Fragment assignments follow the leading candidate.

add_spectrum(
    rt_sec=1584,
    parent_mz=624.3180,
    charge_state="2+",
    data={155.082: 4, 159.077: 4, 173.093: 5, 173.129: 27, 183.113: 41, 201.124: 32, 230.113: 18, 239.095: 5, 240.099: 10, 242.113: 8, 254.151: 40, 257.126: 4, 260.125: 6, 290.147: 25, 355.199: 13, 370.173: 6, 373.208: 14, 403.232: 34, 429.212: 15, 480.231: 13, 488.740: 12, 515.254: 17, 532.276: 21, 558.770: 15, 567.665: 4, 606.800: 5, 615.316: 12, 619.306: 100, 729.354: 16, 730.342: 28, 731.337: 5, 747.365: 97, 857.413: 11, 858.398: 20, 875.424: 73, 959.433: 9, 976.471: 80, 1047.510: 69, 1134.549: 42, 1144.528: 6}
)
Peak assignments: y2 +RD = 290.147; y3 +L = 403.232; y4 +E = 532.276; y5 +S = 619.306; y6 +Q = 747.365; y7 +Q = 875.424; y8 +T = 976.471; y8²⁺ = 488.740; y9 +A = 1047.510; y10 +S = 1134.549; b2 +LS = 201.124; b4 +AT = 373.208; y6-H2O = 729.354; y6-NH3 = 730.342; y7-H2O = 857.413; y7-NH3 = 858.398; y7-H2O²⁺ = 429.212; y8-NH3²⁺ = 480.231; y10-H2O²⁺ = 558.770; b2-H2O = 183.113; b3-H2O = 254.151; b4-H2O = 355.199; a2 = 173.129; p-H2O²⁺ = 615.316; internal-AT-H2O = 155.082; internal-SA = 159.077; internal-AT = 173.093; internal-TQ = 230.113; internal-SAT-H2O = 242.113; internal-QQ = 257.126; internal-SAT = 260.125
Likeliest peptide: LSATQQSELRD
Chance of being right: 0.99
Mods: none; Calculated monoisotopic mass: 1246.6153 Da; Precursor mass error: +4.9 ppm; Intensity explained: 93%; Measured neutral mass: 1246.621 Da

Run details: The sample was obtained from Homo sapiens. The spectra were recorded with HCD fragmentation.